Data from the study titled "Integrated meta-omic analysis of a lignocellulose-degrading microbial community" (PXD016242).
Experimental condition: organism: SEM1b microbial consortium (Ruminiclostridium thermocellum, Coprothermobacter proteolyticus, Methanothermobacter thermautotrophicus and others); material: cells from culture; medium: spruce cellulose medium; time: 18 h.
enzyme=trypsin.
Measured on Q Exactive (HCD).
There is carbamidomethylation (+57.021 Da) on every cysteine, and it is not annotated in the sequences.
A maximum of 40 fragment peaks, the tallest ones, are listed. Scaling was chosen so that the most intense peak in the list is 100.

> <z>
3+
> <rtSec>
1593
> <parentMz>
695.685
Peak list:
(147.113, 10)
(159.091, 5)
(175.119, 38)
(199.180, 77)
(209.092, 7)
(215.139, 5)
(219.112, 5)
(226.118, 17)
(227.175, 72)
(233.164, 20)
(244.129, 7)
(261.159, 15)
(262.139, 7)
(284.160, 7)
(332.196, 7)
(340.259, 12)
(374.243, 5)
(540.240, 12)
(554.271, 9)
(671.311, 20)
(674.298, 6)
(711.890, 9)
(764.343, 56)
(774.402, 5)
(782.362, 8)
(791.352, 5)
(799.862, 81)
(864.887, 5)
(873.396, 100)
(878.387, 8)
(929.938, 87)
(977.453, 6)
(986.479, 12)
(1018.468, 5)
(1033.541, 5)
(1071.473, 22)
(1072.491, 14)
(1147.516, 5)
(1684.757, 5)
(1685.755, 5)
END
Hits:
* LLLFAGENRPSFAESYDR (0.99)
Mods: none | Theoretical neutral mass: 2084.0327 Da | Intensity explained: 81% | Cleavages seen: 9 of 17 | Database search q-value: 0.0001 | Residues the ladder does not order: G6-E7, N8-R9, P10-E14, S15-D17
Matched peaks: 175.119 is y1 | 540.240 is y4 | 1071.473 is y9 | 671.311 is y11 2+ | 764.343 is y13 2+ | 799.862 is y14 2+ | 873.396 is y15 2+ | 929.938 is y16 2+ | 986.479 is y17 2+ | 227.175 is b2 | 340.259 is b3 | 791.352 is y14-NH3 2+ | 864.887 is y15-NH3 2+ | 199.180 is a2 | 219.112 is int(FA) | 233.164 is int(LF-CO) | 261.159 is int(LF) | 332.196 is int(LFA) | 374.243 is int(LLF)